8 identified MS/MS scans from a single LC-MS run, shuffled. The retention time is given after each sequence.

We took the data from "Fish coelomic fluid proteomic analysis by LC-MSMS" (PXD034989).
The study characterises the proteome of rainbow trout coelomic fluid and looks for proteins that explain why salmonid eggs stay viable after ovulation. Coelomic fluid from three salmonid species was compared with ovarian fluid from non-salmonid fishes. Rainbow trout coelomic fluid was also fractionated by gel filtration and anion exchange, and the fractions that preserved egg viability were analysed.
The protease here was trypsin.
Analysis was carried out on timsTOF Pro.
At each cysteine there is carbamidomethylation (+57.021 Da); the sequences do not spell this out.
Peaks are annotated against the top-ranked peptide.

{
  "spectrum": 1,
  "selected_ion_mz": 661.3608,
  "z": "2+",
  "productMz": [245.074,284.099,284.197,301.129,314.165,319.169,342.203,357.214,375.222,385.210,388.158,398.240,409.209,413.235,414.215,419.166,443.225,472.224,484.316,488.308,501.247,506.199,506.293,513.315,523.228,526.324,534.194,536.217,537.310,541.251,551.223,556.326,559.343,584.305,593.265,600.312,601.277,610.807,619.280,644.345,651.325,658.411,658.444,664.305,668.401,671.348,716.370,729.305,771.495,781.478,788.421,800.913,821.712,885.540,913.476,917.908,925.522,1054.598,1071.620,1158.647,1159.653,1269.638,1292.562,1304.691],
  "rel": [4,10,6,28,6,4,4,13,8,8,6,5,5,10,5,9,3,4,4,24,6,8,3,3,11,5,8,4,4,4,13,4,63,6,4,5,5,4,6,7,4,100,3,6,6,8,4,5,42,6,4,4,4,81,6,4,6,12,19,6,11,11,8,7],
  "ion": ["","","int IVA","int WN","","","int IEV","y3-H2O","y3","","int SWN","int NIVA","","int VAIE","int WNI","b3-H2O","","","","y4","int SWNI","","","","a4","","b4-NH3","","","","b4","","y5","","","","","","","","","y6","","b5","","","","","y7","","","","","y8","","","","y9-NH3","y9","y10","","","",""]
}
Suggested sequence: YSWNIVAIEVK
Assignment confidence: very strong, 99%
Recorded at 75.4 min

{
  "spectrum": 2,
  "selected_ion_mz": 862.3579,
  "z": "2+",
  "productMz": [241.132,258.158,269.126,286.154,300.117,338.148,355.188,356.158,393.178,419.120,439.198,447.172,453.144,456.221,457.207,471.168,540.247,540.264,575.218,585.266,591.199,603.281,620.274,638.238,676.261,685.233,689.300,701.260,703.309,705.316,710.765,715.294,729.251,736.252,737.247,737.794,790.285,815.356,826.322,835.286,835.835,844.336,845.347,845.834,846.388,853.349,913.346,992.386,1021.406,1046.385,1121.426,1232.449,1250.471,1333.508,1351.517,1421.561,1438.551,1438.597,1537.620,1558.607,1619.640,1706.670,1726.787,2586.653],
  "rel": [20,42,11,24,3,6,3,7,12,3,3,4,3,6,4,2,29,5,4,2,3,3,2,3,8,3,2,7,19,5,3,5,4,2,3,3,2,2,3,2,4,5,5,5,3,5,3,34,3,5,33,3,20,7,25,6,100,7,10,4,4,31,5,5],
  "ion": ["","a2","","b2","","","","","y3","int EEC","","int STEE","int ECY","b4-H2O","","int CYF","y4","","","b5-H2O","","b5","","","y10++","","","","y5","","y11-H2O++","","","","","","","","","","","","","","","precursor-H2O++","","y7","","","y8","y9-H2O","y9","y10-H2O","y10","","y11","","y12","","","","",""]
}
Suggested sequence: WVSTEEECYFMDK
Assignment confidence: very strong, 99%
Recorded at 60.7 min

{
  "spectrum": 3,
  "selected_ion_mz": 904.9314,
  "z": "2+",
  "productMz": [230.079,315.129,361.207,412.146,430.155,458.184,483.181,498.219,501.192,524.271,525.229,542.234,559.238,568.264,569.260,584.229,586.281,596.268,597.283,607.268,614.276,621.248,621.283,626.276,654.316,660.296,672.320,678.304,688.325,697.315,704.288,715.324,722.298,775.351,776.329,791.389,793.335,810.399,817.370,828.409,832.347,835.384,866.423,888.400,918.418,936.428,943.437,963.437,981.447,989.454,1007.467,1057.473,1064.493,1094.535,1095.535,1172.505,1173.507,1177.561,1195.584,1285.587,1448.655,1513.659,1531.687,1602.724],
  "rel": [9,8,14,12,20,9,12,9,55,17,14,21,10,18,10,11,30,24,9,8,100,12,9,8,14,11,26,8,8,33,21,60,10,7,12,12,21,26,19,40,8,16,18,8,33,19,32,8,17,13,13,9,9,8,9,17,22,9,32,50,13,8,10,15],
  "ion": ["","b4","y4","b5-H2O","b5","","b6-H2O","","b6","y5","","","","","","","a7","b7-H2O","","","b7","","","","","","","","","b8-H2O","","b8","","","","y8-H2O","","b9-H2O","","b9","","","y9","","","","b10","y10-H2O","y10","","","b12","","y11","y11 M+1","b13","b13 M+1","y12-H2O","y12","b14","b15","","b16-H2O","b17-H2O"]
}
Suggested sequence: GGEADAITLDGGDIYTAGL
Assignment confidence: very strong, 99%
Recorded at 85.0 min

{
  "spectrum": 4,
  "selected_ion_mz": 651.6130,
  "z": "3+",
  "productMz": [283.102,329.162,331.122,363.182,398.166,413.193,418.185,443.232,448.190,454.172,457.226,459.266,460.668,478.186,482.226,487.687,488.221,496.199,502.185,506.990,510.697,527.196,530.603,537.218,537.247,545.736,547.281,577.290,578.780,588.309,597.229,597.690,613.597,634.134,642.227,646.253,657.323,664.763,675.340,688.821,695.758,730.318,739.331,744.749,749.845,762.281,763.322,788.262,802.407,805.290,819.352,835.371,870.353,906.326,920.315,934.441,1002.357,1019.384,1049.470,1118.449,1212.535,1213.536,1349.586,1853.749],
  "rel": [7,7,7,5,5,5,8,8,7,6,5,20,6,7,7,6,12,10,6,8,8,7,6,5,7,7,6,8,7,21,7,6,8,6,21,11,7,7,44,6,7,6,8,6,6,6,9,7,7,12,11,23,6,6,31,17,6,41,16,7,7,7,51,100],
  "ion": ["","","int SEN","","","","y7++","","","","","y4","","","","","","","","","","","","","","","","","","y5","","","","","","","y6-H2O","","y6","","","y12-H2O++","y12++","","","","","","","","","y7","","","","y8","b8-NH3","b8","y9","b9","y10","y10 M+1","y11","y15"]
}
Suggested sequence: VDCTQHYDVCSENAVR
Assignment confidence: very strong, 99%
Recorded at 26.0 min

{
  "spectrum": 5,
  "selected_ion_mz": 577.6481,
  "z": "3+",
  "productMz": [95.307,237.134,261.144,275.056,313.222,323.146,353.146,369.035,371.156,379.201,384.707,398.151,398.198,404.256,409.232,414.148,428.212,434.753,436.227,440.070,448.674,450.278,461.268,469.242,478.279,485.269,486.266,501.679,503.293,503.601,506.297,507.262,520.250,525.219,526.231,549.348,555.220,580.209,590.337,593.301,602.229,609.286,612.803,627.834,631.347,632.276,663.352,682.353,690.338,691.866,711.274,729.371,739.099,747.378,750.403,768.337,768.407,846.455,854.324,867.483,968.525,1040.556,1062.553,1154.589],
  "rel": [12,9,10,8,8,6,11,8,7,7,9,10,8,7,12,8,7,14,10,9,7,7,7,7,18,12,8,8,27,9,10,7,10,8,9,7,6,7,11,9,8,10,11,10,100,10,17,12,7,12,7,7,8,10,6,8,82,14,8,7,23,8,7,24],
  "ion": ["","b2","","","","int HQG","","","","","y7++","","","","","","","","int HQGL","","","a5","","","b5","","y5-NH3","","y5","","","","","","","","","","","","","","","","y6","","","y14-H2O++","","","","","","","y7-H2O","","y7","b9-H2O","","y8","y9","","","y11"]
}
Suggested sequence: VHLGAVDATVHQGLASR
Assignment confidence: very strong, 99%
Recorded at 37.1 min

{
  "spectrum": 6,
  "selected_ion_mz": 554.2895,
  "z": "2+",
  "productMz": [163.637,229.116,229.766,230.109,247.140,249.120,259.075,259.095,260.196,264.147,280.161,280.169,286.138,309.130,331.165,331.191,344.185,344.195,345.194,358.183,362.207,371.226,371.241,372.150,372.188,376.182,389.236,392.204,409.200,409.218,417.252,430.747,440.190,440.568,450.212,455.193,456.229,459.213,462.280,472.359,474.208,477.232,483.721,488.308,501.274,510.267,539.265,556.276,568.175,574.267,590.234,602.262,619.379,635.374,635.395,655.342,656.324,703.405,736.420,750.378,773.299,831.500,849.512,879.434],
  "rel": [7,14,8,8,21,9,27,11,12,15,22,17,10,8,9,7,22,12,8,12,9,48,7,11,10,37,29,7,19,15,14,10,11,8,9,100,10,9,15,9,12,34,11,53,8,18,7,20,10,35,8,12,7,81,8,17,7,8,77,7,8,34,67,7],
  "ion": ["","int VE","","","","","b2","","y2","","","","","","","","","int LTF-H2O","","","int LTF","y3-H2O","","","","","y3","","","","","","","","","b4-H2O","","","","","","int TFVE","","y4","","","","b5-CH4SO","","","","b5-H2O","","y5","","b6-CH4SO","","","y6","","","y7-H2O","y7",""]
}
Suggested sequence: (pyro)-QM(ox)LTFVEIK
Assignment confidence: very strong, 99%
Recorded at 75.5 min

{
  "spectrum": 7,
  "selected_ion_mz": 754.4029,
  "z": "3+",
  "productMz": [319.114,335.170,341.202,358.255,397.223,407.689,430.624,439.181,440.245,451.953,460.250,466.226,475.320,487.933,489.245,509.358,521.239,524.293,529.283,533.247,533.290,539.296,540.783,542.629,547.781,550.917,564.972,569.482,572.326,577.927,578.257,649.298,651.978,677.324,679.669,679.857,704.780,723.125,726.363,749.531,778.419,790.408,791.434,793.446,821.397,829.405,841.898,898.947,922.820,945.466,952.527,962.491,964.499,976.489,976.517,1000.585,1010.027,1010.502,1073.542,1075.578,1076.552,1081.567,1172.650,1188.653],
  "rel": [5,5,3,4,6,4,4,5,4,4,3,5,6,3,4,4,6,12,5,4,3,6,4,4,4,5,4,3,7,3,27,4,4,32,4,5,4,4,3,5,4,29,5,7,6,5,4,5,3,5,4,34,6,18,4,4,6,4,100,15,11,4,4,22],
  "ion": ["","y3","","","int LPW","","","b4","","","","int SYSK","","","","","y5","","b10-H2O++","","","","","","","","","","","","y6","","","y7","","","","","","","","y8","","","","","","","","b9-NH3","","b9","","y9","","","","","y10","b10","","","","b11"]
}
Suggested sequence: TSYSKPIQGLLPWLVGGEMGK
Assignment confidence: very strong, 99%
Recorded at 86.8 min

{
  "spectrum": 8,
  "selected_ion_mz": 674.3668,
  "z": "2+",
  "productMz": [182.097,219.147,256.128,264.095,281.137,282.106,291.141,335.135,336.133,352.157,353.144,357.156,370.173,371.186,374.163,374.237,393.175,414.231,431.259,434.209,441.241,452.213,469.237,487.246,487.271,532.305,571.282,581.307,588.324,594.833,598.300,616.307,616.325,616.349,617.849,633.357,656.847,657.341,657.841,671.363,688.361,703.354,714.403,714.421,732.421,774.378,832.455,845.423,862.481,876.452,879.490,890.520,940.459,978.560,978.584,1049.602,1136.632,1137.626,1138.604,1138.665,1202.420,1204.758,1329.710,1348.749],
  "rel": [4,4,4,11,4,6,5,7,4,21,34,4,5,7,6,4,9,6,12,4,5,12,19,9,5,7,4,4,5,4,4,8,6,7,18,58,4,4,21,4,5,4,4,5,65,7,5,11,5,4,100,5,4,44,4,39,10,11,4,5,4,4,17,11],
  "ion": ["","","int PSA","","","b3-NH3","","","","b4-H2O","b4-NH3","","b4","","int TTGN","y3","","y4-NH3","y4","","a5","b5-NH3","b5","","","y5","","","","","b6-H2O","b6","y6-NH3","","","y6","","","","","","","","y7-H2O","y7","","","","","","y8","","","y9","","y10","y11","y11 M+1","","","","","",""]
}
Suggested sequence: NPSAVFVTTGNLK
Assignment confidence: very strong, 99%
Recorded at 47.7 min